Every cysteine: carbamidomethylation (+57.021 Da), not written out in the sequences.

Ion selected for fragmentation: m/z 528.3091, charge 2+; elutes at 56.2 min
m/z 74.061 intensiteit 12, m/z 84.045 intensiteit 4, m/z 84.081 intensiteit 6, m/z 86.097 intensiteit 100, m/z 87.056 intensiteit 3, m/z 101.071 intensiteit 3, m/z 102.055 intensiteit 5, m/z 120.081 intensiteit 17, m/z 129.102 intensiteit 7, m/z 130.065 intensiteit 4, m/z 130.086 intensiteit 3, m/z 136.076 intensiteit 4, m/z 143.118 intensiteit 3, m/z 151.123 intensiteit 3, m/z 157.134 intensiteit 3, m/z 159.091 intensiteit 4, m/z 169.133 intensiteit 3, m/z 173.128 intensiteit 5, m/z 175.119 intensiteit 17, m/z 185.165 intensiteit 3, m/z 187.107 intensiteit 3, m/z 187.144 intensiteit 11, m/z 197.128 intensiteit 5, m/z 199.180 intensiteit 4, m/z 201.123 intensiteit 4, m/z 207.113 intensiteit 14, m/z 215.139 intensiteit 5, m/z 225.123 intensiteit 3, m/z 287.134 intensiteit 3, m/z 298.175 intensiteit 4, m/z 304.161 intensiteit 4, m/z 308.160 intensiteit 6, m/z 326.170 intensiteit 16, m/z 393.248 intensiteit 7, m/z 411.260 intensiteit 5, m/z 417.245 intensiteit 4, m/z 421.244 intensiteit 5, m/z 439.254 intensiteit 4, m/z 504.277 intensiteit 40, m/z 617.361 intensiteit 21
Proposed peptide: (pyro)-QLTLISIER
Probability: 99%
Alternative assignments: none
Modified residues: cyclisation to pyroglutamate on the N-terminus
Formula: C47H82N12O15
Calculated mass: 1054.6023 Da
Mass error: +1.3 ppm
Share of listed intensity explained: 80%
Bond coverage: 7 of 8
From protein: Soluble lytic murein transglycosylase (slt, B6EGC8)
Residues: 242-250
Annotation: 74.061 imm(T); 84.045 a1; 86.097 imm(L/I); 101.071 imm(Q); 102.055 imm(E); 173.128 internal IS-CO; 175.119 y1; 187.144 internal LT-CO; 197.128 a2; 201.123 internal IS; 207.113 b2-H2O; 215.139 internal LT; 225.123 b2; 287.134 y2-NH3; 298.175 a3; 304.161 y2; 308.160 b3-H2O; 326.170 b3; 411.260 a4; 417.245 y3; 421.244 b4-H2O; 439.254 b4; 504.277 y4; 617.361 y5

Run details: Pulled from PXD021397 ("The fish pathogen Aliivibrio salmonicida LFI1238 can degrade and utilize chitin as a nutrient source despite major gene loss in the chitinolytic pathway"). The biological source of the sample is Aliivibrio salmonicida LFI1238. The proteins had been digested by trypsin. MS/MS on Q Exactive, fragmentation by HCD.